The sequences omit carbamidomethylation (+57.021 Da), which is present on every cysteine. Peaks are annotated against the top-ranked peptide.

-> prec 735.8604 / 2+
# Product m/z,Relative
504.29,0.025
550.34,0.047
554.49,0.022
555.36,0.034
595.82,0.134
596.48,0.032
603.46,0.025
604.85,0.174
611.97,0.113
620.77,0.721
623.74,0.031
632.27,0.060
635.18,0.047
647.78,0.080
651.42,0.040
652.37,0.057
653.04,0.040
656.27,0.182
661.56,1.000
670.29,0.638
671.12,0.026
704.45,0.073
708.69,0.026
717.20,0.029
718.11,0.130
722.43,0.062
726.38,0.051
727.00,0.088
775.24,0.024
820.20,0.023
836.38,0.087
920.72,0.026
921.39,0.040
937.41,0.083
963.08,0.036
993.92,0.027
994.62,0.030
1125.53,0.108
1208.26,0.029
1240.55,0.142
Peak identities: 661.56 -> y(13)-H2O^2 or b(13)-H2O^2 | 620.77 -> b(12)^2 | 670.29 -> y(13)^2 or b(13)^2 | 1240.55 -> b(12) | 611.97 -> b(12)-H2O^2 | 1125.53 -> b(11) | 727.00 -> parent-H2O^2 | 836.38 -> b(8) | 937.41 -> b(9) | 704.45 -> b(7)-H2O | 722.43 -> b(7) | 635.18 -> y(6) | 550.34 -> b(5) | 651.42 -> b(6) | 921.39 -> y(9) | 994.62 -> b(10)
Best candidate: MPAHITANTGMDVL - 0.99
Mods: none; Molecular formula: C62H103N17O20S2; Precursor mass error: +3.8 ppm; Explained intensity: 72%; Backbone bonds with an ion: 8 of 13; Protein: Iron-containing alcohol dehydrogenase (FXB42_01820, A0A5D0WWM4); Protein positions: 182-195; Cleavage: one end was not made by the enzyme

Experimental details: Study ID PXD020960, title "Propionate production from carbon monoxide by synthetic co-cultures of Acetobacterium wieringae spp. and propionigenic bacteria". The study covers Acetobacterium wieringae and Anaerotignum neopropionicum DSM 3847. Digestion of the proteins employed trypsin. Instrument used: LTQ Orbitrap. Fragmentation used: CID. MS2 resolution: low (0.5 m/z tolerance).